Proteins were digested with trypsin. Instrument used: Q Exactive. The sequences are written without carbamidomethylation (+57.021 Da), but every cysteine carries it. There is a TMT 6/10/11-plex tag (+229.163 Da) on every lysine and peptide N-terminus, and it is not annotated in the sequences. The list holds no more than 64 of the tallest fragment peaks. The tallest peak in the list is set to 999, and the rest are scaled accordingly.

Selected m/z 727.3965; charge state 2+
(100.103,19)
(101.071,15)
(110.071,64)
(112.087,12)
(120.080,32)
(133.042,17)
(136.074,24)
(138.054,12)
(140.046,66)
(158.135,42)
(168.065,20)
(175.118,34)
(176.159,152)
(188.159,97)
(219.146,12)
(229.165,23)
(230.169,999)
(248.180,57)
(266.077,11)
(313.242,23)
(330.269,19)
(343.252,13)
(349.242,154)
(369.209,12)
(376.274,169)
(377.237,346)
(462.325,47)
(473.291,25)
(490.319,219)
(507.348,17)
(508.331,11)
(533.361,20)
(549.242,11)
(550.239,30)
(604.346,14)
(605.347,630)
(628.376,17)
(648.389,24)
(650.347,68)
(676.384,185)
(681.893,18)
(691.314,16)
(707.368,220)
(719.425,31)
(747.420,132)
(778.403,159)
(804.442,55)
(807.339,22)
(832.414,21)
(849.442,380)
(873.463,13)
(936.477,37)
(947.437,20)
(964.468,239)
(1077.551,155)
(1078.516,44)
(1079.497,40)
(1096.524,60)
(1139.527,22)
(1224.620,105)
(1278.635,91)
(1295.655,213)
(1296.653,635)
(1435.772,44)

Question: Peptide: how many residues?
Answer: It has 9 residues.

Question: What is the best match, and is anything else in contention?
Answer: FLDAAGCNK
Confidence: 0.99
Alternatives: nothing close

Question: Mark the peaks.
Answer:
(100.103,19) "?"
(101.071,15) "?"
(110.071,64) "?"
(112.087,12) "?"
(120.080,32) "imm F"
(133.042,17) "imm C(cam)"
(136.074,24) "?"
(138.054,12) "?"
(140.046,66) "?"
(158.135,42) "?"
(168.065,20) "?"
(175.118,34) "?"
(176.159,152) "?"
(188.159,97) "?"
(219.146,12) "?"
(229.165,23) "?"
(230.169,999) "intact tag"
(248.180,57) "?"
(266.077,11) "?"
(313.242,23) "?"
(330.269,19) "?"
(343.252,13) "?"
(349.242,154) "a1"
(369.209,12) "?"
(376.274,169) "y1"
(377.237,346) "b1"
(462.325,47) "a2"
(473.291,25) "y2-NH3"
(490.319,219) "b2"
(507.348,17) "?"
(508.331,11) "?"
(533.361,20) "?"
(549.242,11) "?"
(550.239,30) "?"
(604.346,14) "?"
(605.347,630) "b3"
(628.376,17) "?"
(648.389,24) "a4"
(650.347,68) "y3"
(676.384,185) "b4"
(681.893,18) "?"
(691.314,16) "?"
(707.368,220) "y4"
(719.425,31) "a5"
(747.420,132) "b5"
(778.403,159) "y5"
(804.442,55) "b6"
(807.339,22) "?"
(832.414,21) "y6-NH3"
(849.442,380) "y6"
(873.463,13) "?"
(936.477,37) "a7"
(947.437,20) "y7-NH3"
(964.468,239) "b7"
(1077.551,155) "y8"
(1078.516,44) "b8"
(1079.497,40) "?"
(1096.524,60) "?"
(1139.527,22) "?"
(1224.620,105) "?"
(1278.635,91) "?"
(1295.655,213) "?"
(1296.653,635) "?"
(1435.772,44) "?"

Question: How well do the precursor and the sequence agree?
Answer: That is an error of -1.1 ppm, since the calculated m/z is 727.3973.

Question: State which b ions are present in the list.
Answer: b1, b2, b3, b4, b5, b6, b7 and b8.